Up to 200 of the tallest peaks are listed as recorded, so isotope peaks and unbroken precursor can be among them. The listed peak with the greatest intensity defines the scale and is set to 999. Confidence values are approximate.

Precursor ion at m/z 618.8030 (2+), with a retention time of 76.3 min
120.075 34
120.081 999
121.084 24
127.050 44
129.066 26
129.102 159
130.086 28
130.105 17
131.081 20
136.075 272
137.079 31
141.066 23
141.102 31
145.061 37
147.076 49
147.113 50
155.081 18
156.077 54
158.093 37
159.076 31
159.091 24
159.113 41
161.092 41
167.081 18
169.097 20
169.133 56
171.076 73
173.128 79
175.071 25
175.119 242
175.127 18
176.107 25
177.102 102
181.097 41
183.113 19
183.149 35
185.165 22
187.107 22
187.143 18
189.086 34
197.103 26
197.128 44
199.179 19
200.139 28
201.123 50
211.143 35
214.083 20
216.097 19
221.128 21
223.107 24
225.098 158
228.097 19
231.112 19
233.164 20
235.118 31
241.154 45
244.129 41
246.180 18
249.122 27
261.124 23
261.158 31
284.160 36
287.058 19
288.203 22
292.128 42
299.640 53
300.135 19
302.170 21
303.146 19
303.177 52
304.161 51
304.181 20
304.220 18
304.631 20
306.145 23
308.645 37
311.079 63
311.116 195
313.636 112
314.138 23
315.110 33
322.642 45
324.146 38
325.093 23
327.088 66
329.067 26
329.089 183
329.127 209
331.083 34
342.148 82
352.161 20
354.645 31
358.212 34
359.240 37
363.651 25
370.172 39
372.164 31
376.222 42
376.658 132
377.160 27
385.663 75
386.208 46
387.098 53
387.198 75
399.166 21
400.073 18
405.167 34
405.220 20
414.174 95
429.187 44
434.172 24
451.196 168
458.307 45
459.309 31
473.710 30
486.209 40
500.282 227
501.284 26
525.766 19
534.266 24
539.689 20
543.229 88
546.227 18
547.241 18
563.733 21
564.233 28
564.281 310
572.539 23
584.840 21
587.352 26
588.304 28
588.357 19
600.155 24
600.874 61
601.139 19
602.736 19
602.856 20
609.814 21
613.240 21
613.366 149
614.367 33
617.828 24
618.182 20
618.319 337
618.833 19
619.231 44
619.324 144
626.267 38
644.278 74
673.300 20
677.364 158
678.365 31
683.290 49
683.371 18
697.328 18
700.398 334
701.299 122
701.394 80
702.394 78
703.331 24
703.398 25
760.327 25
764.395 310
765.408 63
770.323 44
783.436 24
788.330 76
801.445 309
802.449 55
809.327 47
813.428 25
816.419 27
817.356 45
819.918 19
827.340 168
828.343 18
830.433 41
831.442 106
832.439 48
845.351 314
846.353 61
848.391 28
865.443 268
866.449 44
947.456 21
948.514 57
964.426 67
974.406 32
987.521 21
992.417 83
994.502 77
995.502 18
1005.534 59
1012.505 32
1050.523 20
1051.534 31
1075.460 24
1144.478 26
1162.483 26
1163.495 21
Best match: HSFTSLTMANK
Assignment confidence: 99%
Precursor error: -4.4 ppm | Explained intensity: 24% | Protein: E3 ubiquitin-protein ligase SH3RF1 (SH3RF1, Q7Z6J0) | Protein positions: 303-313 | Observed mass: 1235.591 Da | Order taken from the database: H1-S2, T7-A9
Assigned peaks: y1 147.11; y2 261.16; y5 564.28; y6 677.36; y7 764.40; y8 865.44; y9 1012.51; b2 225.10; b3 372.16; y1-H2O 129.10; y1-NH3 130.09; y2-NH3 244.13; y9-H2O 994.50; a2 197.10; internal TSL-H2O 284.16; internal TSL 302.17; F immonium 120.08; F immonium iso1 121.08; y1-H2O iso1 130.11; y6 iso1 678.37; y8 iso1 866.45; y9-H2O iso1 995.50

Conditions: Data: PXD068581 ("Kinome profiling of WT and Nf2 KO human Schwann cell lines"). Source species: Homo sapiens. Kinome profiling of an immortalized human Schwann cell line (02.3 2lambda) comparing a control line with three NF2 knockout clones generated by CRISPR-Cas9, to find kinases altered by NF2 loss in schwannoma models. Kinases were enriched by multiplexed inhibitor beads and measured by LC-MS/MS. The protease here was trypsin. MS2 spectra: HCD, acquired on Q Exactive HF.